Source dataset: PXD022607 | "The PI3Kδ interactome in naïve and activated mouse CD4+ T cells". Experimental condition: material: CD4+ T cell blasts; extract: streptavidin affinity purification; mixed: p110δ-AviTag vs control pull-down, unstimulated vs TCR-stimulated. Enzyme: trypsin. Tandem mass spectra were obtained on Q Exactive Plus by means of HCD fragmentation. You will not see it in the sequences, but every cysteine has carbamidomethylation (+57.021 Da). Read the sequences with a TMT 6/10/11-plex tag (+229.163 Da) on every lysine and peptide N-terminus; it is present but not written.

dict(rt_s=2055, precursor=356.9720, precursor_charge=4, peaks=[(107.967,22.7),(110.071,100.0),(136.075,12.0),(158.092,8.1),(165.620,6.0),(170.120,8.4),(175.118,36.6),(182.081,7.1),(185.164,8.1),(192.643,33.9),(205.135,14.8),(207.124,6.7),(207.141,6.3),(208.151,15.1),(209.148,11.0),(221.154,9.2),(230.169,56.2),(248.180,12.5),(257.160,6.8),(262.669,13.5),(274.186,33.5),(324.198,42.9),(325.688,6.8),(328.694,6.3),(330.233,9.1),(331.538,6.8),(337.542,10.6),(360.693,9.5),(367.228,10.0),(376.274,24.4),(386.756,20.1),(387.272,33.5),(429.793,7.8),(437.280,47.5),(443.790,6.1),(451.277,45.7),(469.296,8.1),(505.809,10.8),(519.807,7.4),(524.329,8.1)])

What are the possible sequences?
{"QKGEHLVR": 0.99}

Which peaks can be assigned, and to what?
175.12: y(1)+, 274.19: y(2)+, 387.27: y(3)+, 524.33: y(4)+, 262.67: y(4)++, 386.76: b(3)++, 451.28: b(4)++, 519.81: b(5)++, 158.09: y(1)-NH3+, 257.16: y(2)-NH3+, 330.23: a(1)+, 110.07: Imm-H, 230.17: tag ion

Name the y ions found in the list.
y1, y2, y3 and y4.